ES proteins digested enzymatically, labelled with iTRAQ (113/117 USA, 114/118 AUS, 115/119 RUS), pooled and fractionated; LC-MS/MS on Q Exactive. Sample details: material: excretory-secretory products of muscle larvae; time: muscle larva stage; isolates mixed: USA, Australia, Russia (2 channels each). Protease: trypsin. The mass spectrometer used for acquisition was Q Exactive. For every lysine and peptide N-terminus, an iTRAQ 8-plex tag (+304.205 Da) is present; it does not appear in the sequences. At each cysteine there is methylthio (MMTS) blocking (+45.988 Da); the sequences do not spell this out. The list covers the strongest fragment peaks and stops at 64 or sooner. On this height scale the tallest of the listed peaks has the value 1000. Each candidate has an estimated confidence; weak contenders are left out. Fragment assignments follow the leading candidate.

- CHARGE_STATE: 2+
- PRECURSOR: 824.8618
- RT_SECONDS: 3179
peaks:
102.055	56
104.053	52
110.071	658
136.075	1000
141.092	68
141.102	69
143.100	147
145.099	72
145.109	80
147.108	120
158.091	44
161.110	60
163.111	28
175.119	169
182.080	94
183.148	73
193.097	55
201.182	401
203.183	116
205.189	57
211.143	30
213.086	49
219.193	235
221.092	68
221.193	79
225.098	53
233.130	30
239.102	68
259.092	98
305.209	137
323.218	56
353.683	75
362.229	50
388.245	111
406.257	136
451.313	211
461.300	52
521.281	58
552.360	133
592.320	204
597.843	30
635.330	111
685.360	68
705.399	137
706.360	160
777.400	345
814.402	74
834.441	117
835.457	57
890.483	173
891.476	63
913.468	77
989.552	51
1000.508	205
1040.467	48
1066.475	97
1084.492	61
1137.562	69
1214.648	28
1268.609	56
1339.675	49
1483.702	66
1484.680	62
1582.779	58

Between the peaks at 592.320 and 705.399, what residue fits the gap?
Taking the difference yields 113.079, in agreement with leucine or isoleucine (L/I), residue mass 113.084.

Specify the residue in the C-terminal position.
Tyrosine, Y.

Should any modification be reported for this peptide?
Yes. What should be reported: deamidation on Q3.

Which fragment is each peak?
E immonium at 102.06; Y immonium at 136.08; y1 at 182.08; y2-H2O at 221.09; y2 at 239.10; tag ion at 305.21; b1 at 406.26; b3 at 592.32; b4 at 705.40; b5 at 834.44; b7-H2O at 1066.48; b7 at 1084.49

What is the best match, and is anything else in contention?
TGQ(+0.98)IECTYYGY (0.98)

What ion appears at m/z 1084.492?
The annotation at m/z 1084.492 is b7, which stands for the first 7 residues (TGQIECT), charge 1+.

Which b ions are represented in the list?
b1, b3, b4, b5 and b7.

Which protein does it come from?
Uncharacterized protein (T4A_9357, A0A0V1G4H6), residues 107 to 117 (shared; other genes: 2).

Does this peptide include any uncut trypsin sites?
None were missed.